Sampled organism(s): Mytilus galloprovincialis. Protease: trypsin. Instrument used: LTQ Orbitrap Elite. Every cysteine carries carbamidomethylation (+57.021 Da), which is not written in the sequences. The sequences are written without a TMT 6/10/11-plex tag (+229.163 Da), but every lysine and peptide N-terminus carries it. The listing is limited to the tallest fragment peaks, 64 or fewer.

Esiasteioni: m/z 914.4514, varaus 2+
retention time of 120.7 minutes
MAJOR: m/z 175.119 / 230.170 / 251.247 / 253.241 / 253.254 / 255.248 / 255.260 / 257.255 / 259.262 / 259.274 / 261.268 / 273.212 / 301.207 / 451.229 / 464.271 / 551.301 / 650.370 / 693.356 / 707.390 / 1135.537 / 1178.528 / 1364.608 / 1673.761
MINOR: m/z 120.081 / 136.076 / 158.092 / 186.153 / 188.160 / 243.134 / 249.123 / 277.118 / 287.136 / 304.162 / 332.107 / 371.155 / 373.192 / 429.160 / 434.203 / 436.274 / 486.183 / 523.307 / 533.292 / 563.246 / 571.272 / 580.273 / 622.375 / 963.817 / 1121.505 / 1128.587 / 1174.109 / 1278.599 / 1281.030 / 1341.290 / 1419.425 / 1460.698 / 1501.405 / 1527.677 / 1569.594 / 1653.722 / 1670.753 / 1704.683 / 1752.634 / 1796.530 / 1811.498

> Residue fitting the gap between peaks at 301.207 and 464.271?
Gap: 163.064 | Match: tyrosine (Y) | Residue mass: 163.063

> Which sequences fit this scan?
- AYSVGPSEDLEFER | 99%

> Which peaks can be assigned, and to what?
175.12 (y1), 304.16 (y2), 451.23 (y3), 580.27 (y4), 693.36 (y5), 1121.51 (y9), 1178.53 (y10), 1527.68 (y13), 301.21 (b1), 464.27 (b2), 551.30 (b3), 650.37 (b4), 707.39 (b5), 1135.54 (b9), 158.09 (y1-NH3), 287.14 (y2-NH3), 434.20 (y3-NH3), 563.25 (y4-NH3), 533.29 (b3-H2O), 273.21 (a1), 436.27 (a2), 523.31 (a3), 622.38 (a4), 243.13 (internal LE), 249.12 (internal EF-CO), 277.12 (internal EF), 332.11 (internal SED), 371.16 (internal GPSE), 429.16 (internal PSED), 120.08 (immonium F), 136.08 (immonium Y), 230.17 (whole tag)

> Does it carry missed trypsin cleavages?
There are none.

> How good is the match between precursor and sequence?
Since the calculated m/z is 914.4518, the error works out to -0.4 ppm.

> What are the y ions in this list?
y1, y2, y3, y4, y5, y9, y10 and y13.

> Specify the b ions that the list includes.
b1, b2, b3, b4, b5 and b9.